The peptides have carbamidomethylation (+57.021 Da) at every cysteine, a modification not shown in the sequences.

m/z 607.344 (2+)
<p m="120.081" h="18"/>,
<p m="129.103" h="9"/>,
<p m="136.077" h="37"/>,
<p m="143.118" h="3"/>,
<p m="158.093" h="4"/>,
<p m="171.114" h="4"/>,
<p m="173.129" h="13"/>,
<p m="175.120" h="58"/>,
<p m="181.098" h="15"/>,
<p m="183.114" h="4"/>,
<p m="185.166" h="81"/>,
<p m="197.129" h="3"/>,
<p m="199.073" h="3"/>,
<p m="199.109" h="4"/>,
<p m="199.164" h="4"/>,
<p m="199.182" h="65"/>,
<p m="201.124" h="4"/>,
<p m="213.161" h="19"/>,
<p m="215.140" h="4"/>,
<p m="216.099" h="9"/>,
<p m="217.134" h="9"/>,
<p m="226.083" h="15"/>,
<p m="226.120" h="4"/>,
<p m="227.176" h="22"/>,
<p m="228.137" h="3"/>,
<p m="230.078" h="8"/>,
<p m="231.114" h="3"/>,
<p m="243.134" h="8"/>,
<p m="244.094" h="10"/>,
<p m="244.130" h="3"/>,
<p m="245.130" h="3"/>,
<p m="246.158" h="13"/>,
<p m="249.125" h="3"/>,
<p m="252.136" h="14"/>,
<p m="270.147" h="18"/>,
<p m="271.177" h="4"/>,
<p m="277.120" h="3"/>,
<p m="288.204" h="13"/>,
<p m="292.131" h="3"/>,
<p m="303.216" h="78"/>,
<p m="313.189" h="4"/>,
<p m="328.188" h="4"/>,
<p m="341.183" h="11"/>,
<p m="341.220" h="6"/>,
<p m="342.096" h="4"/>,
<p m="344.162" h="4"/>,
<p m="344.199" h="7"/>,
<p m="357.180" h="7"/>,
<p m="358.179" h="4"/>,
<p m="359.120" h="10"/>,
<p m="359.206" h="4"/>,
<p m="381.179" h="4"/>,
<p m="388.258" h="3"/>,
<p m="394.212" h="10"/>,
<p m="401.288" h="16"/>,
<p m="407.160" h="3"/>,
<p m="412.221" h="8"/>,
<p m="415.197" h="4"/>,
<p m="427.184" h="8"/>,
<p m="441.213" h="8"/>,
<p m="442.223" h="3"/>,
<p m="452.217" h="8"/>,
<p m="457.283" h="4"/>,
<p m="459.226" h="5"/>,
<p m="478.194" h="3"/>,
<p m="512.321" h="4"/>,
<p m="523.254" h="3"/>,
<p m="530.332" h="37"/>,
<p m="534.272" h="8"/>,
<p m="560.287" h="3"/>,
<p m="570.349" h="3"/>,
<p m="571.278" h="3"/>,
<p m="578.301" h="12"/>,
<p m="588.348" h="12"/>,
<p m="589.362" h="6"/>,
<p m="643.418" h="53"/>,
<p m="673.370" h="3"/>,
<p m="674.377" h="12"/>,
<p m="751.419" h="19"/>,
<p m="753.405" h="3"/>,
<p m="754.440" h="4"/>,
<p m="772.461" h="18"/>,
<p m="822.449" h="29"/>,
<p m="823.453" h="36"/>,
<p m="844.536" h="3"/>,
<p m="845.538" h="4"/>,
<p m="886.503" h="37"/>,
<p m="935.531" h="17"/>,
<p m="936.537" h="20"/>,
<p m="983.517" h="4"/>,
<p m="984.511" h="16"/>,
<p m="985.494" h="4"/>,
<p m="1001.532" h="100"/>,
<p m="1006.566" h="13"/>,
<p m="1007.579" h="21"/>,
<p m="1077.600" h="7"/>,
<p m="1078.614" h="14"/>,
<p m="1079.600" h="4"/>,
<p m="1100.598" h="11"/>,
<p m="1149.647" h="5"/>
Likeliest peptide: LVDNEIELLR
Reliability: 0.99
PTMs: none | Calculated mass: 1212.6714 Da | Intensity explained: 38% | Bonds covered: 9 of 9
Interpreted peaks: y8 = 1001.532; a2 = 185.166; y1 = 175.120; y5 = 643.418; y4 = 530.332; y7 = 886.503; b2 = 213.161; y6 = 772.461; y3 = 401.288; y8-17 = 984.511; y2 = 288.204; y9 = 1100.598; DNE internal = 359.120; NEI internal = 357.180; y8-18 = 983.517; y2-17 = 271.177; y1-17 = 158.093; y4-18 = 512.321; b3 = 328.188; b5 = 571.278

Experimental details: The origin of the sample is Homo sapiens. Ions fragmented via HCD.